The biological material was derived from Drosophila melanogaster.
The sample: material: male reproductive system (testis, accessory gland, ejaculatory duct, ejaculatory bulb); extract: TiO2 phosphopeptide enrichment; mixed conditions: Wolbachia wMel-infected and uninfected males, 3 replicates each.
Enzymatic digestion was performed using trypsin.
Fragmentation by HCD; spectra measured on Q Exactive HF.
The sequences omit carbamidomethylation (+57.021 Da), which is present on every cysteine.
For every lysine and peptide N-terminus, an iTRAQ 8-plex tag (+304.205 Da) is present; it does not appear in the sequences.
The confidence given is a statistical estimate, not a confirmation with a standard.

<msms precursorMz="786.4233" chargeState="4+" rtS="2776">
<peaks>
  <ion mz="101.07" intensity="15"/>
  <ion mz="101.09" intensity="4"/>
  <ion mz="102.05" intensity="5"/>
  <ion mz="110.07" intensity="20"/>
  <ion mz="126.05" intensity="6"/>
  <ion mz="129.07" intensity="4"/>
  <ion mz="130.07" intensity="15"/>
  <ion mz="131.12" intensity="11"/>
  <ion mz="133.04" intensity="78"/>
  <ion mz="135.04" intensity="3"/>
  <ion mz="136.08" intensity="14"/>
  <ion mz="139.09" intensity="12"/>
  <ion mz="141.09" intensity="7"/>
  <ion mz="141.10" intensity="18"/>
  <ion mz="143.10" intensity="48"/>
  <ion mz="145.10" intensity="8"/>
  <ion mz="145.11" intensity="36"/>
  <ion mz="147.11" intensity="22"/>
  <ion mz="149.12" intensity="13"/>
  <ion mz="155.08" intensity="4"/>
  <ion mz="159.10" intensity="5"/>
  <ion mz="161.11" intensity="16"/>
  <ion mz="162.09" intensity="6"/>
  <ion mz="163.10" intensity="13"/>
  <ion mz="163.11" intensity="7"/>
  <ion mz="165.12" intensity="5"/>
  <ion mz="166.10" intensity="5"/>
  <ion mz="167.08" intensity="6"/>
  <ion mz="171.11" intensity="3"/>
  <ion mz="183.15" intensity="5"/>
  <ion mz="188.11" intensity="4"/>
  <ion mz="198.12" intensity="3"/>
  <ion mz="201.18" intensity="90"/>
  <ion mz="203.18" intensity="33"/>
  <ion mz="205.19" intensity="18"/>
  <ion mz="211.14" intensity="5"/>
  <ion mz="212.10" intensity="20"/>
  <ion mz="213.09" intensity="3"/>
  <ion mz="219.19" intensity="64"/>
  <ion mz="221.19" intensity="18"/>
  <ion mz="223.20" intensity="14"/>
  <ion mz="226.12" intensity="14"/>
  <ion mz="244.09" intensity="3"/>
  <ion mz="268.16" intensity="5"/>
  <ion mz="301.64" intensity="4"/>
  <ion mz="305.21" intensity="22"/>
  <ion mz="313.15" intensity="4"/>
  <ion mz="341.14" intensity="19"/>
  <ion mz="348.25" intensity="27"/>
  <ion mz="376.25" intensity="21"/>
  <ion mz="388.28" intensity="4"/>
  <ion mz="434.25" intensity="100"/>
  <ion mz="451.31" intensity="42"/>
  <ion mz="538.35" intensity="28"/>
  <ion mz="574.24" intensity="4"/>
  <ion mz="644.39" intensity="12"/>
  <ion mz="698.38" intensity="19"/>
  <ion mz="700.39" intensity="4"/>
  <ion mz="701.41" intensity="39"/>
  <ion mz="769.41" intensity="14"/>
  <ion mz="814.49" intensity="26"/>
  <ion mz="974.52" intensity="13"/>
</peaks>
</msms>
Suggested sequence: EPLGLCPNEIKEEQQACSK - confident
PTMs: only the fixed ones
Chemical formula: C113[13C]21H224N35[15N]3O43S2
Mass error: +2.4 ppm
Matched intensity: 39%
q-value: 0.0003
From protein: Isoform B of Microtubule-associated protein Jupiter (Jupiter, Q9I7K0-3)
Location: 93-111
Protein's organism: Drosophila melanogaster
Measured neutral mass: 3141.664 Da
Peak identities:
451.31  y1
538.35  y2
698.38  y3
769.41  y4
434.25  b1
644.39  b3
701.41  b4
814.49  b5
974.52  b6
268.16  int. PLG
341.14  int. PNE
101.07  imm(Q)
102.05  imm(E)
133.04  imm(C(cam))
305.21  intact tag